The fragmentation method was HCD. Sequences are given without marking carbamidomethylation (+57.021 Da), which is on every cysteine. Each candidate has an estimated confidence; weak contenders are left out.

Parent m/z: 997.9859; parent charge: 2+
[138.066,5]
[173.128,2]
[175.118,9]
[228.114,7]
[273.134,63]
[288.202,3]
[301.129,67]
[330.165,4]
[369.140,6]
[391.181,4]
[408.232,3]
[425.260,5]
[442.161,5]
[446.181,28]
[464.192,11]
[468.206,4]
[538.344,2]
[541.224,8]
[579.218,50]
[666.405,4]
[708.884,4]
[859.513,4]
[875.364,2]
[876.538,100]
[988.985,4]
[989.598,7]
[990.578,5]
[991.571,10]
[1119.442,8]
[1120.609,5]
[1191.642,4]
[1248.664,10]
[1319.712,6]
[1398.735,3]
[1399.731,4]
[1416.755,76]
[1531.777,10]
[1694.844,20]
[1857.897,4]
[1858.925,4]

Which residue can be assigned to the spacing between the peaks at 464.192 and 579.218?
They sit 115.026 apart, and that matches aspartate (D) (residue mass 115.027).

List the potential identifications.
HYYDPAGAEDPLGAIHLR 0.99

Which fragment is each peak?
175.118 [y1], 273.134 [a2], 288.202 [y2], 301.129 [b2], 408.232 [y3-NH3], 425.260 [y3], 442.161 [internal YYD], 446.181 [b3-H2O], 464.192 [b3], 538.344 [y4], 541.224 [internal PAGAED], 579.218 [b4], 666.405 [y6], 708.884 [y14²⁺], 859.513 [y8-NH3], 875.364 [b8], 876.538 [y8], 988.985 [prec-H2O²⁺], 991.571 [y9], 1119.442 [b10], 1120.609 [y10], 1191.642 [y11], 1248.664 [y12], 1319.712 [y13], 1398.735 [y14-H2O], 1399.731 [y14-NH3], 1416.755 [y14], 1531.777 [y15], 1694.844 [y16], 1857.897 [y17]

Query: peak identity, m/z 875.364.
m/z 875.364 is identified as b8, representing the first 8 residues (HYYDPAGA), charge 1+.